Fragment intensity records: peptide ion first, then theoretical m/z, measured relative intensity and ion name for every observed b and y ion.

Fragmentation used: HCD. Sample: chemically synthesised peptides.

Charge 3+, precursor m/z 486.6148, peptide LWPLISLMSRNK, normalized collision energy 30
147.113	20	y1
300.171	170	b2
418.226	20	y7 2+
474.768	150	y8 2+
504.289	50	y4
531.310	100	y9 2+
579.837	999	y10 2+
635.329	150	y5
672.876	20	y11 2+
748.413	60	y6
835.445	340	y7
948.530	280	y8
1061.614	60	y9

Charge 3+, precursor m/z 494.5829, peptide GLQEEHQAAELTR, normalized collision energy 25
171.113	285	b2
175.119	24	y1
276.167	48	y2
295.169	12	y5 2+
299.171	59	b3
389.251	107	y3
428.214	12	b4
447.209	24	b8 2+
463.246	131	y8 2+
518.293	155	y4
527.767	107	y9 2+
589.330	143	y5
592.289	511	y10 2+
656.318	999	y11 2+
660.367	131	y6
788.426	59	y7
893.411	12	b8

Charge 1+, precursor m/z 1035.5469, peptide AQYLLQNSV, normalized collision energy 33
200.103	769	b2
205.118	50	y2
319.161	60	y3
363.166	999	b3
447.220	50	y4
476.250	290	b4
560.304	20	y5
589.334	100	b5
717.393	20	b6

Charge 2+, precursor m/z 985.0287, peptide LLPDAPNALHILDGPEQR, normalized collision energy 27
227.175	30	b2
303.178	20	y2
510.292	30	b5
529.273	20	y4
586.294	260	y5
701.321	50	y6
730.386	140	y13 2+
765.905	290	y14 2+
814.405	60	y7
871.945	999	y16 2+
905.509	30	b9
927.489	30	y8
928.487	70	y17 2+
1042.568	50	b10
1064.548	100	y9
1155.652	30	b11
1177.632	30	y10
1383.763	80	b13
1459.765	120	y13
1530.802	20	y14
1645.829	20	y15
1742.882	30	y16

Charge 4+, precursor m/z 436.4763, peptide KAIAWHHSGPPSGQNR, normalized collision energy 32
175.119	90	y1
200.139	30	b2
289.162	120	y2
313.223	20	b3
329.667	20	y6 2+
330.175	60	b9 3+
362.526	20	b10 3+
378.193	20	y7 2+
384.261	30	b4
417.220	110	y3
422.732	40	b7 2+
466.248	50	b8 2+
474.242	430	y4
494.759	999	b9 2+
543.286	170	b10 2+
561.274	470	y5
570.340	10	b5
658.327	320	y6
707.399	60	b6

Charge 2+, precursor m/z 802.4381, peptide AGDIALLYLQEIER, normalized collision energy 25
175.119	80	y1
244.093	230	b3
304.162	130	y2
357.177	240	b4
417.246	90	y3
428.214	460	b5
541.298	599	b6
546.288	180	y4
588.835	10	y9 2+
654.382	330	b7
674.347	360	y5
787.431	440	y6
817.445	170	b8
930.529	70	b9
950.494	999	y7
1058.588	20	b10
1063.578	639	y8
1176.662	360	y9
1187.631	30	b11
1247.699	270	y10

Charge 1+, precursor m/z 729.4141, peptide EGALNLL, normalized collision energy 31
187.071	263	b2
245.186	209	y2
258.108	999	b3
359.229	143	y3
371.193	241	b4
485.235	439	b5
598.320	373	b6